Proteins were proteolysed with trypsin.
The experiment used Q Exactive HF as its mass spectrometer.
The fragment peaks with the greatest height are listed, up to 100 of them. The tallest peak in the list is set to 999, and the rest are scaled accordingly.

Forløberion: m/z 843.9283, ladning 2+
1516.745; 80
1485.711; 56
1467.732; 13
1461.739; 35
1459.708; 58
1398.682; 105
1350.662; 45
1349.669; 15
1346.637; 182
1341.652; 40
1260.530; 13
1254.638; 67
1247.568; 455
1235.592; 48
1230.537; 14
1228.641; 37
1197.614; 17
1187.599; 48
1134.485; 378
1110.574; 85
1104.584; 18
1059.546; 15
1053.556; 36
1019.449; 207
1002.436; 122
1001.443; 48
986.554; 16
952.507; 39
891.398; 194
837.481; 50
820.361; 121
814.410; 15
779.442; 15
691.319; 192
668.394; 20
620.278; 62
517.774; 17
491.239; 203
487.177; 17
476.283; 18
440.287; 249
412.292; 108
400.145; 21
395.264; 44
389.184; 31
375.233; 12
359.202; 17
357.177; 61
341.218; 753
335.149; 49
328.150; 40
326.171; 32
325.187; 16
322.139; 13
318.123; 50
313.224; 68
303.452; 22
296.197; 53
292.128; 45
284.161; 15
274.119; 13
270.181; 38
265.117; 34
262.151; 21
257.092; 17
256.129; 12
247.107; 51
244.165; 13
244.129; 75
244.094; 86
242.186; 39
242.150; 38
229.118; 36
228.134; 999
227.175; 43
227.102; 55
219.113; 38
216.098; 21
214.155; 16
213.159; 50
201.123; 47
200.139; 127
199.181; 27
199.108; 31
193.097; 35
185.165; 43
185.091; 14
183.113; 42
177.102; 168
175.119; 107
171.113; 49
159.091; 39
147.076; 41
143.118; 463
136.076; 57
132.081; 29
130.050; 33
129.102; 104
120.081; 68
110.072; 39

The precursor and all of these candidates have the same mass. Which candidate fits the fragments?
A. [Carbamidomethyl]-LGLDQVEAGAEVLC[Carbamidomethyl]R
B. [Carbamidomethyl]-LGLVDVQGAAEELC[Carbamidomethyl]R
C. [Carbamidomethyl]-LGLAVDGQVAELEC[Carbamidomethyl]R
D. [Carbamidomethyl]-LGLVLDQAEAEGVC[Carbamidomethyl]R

Chosen: D ([Carbamidomethyl]-LGLVLDQAEAEGVC[Carbamidomethyl]R).

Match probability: 90%
Peaks accounted for:
| m/z | ion |
|---|---|
| 175.12 | y1 |
| 335.15 | y2 |
| 491.24 | y4 |
| 620.28 | y5 |
| 691.32 | y6 |
| 820.36 | y7 |
| 891.40 | y8 |
| 1019.45 | y9 |
| 1134.49 | y10 |
| 1247.57 | y11 |
| 1346.64 | y12 |
| 1459.71 | y13 |
| 1516.75 | y14 |
| 171.11 | b1 |
| 228.13 | b2 |
| 341.22 | b3 |
| 440.29 | b4 |
| 668.39 | b6 |
| 318.12 | y2-NH3 |
| 1001.44 | y9-H2O |
| 1002.44 | y9-NH3 |
| 1230.54 | y11-NH3 |
| 143.12 | a1 |
| 200.14 | a2 |
| 313.22 | a3 |
| 412.29 | a4 |
| 185.17 | int(LV-CO) |
| 201.12 | int(LD-CO) |
| 213.16 | int(LV) |
| 216.10 | int(DQ-CO) |
| 229.12 | int(LD) |
| 244.09 | int(DQ) |
| 270.18 | int(GLV) |
| 357.18 | int(LDQ) |